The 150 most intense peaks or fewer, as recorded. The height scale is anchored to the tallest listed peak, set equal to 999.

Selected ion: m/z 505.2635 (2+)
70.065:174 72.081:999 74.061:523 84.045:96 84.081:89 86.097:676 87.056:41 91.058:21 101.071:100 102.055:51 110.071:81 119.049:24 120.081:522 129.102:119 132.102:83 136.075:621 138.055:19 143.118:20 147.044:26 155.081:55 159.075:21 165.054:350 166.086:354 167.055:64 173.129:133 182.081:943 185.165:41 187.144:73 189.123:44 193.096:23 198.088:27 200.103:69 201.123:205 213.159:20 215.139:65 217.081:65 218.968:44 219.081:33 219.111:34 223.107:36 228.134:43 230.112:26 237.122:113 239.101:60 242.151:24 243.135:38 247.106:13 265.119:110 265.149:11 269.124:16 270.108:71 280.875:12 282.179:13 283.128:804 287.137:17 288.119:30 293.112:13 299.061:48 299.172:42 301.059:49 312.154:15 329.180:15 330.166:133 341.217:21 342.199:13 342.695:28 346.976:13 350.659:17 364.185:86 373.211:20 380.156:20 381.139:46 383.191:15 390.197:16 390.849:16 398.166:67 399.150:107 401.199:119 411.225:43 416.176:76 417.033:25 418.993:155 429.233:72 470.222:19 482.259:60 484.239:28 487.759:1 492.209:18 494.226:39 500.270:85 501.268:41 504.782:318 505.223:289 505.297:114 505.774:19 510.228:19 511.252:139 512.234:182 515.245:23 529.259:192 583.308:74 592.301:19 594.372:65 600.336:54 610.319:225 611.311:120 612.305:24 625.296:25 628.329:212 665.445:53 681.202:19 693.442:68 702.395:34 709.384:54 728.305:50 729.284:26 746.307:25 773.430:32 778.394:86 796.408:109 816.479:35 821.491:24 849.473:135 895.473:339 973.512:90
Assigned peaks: 72.081: V immonium, 74.061: T immonium, 84.045: E-H2O immonium, 86.097: L/I immonium, 101.071: a1, 102.055: E immonium, 136.075: Y immonium, 159.075: AS internal, 173.129: VT-CO internal, 182.081: y1, 185.165: LV-CO internal, 200.103: b2, 201.123: VT internal, 213.159: LV internal, 215.139: EL-CO internal, 217.081: SE internal, 243.135: EL internal, 265.119: y2-H2O, 269.124: b3-H2O, 270.108: b3-NH3, 283.128: y2, 287.137: b3, 288.119: ASE internal, 312.154: SEL-H2O internal, 330.166: SEL internal, 342.199: ELV internal, 364.185: y3-H2O, 398.166: b4-H2O, 399.150: b4-NH3, 401.199: ASEL internal, 416.176: b4, 429.233: SELV internal, 501.268: a5, 511.252: b5-H2O, 512.234: b5-NH3, 529.259: b5, 600.336: a6, 610.319: b6-H2O, 628.329: b6, 709.384: b7-H2O
Proposed peptides: {"QASELVVTY": "99%"}
PTMs: none; Monoisotopic mass: 1008.5128 Da; Protein: Axin-2 (AXIN2, Q9Y2T1); Protein positions: 760-768; Species: Homo sapiens; Neutral mass: 1008.512 Da

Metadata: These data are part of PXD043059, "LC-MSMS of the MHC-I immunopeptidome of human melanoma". This one is from Homo sapiens. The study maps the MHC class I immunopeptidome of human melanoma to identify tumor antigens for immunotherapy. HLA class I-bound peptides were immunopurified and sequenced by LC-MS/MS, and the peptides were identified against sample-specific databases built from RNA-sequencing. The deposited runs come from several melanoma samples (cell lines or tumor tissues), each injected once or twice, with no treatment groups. Conditions of this sample: extract: MHC class I immunoprecipitated peptides. The peptides were not produced by a protease digestion step. The instrument in this experiment was orbitrap.